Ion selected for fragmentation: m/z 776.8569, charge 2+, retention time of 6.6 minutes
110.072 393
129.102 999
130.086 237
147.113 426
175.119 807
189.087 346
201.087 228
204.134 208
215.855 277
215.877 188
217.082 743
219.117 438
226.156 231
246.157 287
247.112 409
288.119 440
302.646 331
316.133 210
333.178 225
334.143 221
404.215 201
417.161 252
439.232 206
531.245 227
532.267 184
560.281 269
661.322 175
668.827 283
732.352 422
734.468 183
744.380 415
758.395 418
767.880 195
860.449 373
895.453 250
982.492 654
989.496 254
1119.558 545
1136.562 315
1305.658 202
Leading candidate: SEAEFEKAEQAGEK
Confidence: high
Chemical formula: C65H101N17O27; Precursor mass error: -3.9 ppm; Intensity explained: 43%; Backbone bonds with an ion: 11 of 13; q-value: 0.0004
Peak assignments: y1-H2O = 129.10 | b2 = 217.08 | b3 = 288.12 | y1 = 147.11 | y7 = 732.35 | y8 = 860.45 | a2 = 189.09 | y10 = 1136.56 | y12(2+) = 668.83 | y9 = 989.50 | b4 = 417.16 | y1-NH3 = 130.09 | y3 = 333.18 | y4 = 404.22 | y5 = 532.27 | y6 = 661.32

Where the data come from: The material is from Brachypodium distachyon. Sample conditions: material: leaf; health: healthy; extract: co-immunoprecipitation eluate, in-gel trypsin digest. Peptides were produced with trypsin as the protease. Spectra from Q Exactive HF, fragmentation method HCD.